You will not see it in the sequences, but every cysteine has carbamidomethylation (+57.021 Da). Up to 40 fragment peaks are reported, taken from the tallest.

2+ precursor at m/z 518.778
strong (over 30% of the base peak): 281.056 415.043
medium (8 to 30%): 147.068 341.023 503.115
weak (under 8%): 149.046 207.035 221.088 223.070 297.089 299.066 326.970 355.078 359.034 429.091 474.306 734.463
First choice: [+42.0106]-MEFLVLSR
P(correct): 0.90
Alternatives: none
Chemical formula: C47H77N11O13S; Bonds covered: 2 of 7; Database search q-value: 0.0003; Neutral mass: 1035.541 Da
Peaks accounted for: 474.306 is y4 | 734.463 is y6

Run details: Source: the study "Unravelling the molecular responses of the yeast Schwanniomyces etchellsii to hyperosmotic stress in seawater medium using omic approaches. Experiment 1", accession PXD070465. Conditions of this sample: organism: Schwanniomyces etchellsii; strain: CECT 11406; material: yeast cells. Proteolysis: trypsin. Analysis was carried out on TripleTOF 6600+.